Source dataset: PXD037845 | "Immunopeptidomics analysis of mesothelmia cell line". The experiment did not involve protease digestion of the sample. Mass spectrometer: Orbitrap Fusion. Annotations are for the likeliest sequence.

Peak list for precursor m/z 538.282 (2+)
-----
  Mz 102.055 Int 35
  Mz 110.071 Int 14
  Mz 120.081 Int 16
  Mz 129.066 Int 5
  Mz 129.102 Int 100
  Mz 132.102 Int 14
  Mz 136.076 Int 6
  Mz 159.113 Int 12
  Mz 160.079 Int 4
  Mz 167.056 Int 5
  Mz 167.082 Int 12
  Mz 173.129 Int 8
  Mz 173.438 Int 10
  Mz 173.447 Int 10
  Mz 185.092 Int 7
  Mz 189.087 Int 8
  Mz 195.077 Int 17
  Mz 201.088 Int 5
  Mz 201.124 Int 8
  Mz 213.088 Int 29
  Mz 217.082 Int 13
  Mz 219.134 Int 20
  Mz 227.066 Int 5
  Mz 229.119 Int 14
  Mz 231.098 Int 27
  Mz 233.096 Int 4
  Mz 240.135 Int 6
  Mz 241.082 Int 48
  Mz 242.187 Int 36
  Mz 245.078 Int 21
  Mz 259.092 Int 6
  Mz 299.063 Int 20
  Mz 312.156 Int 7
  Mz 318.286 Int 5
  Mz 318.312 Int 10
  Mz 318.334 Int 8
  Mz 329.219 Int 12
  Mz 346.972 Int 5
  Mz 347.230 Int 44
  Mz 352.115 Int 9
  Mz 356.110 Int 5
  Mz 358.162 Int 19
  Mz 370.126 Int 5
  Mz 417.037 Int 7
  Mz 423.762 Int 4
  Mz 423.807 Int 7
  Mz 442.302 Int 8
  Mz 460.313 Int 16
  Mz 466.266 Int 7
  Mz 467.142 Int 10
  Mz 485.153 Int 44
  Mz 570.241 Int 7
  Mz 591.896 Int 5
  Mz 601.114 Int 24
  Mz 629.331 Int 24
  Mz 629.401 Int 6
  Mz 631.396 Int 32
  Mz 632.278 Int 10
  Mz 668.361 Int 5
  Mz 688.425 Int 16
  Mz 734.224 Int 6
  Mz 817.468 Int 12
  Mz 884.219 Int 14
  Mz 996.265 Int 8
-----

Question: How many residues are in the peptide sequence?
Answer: Residue count: 9.

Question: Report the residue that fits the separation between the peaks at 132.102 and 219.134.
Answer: The interval measures 87.032 and matches serine (S), residue mass 87.032.

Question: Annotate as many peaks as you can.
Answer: {"102.055": "a1", "132.102": "y1", "201.124": "y2-H2O", "219.134": "y2", "231.098": "a2", "241.082": "b2-H2O", "259.092": "b2", "329.219": "y3-H2O", "347.230": "y3", "358.162": "internal-EDI", "370.126": "b3-H2O", "442.302": "y4-H2O", "460.313": "y4", "485.153": "b4-H2O", "688.425": "y6", "817.468": "y7"}

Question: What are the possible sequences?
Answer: EEEDILKSL
Certainty: almost certain, 99%

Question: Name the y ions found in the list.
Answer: y1, y2, y3, y4, y6 and y7.

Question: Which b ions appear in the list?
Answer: b2.

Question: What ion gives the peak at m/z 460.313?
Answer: The signal at m/z 460.313 corresponds to y4, namely the last 4 residues (LKSL), charge 1+.

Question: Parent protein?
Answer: Tripartite motif-containing protein 5 (TRIM5, Q9C035), residues 206 to 214.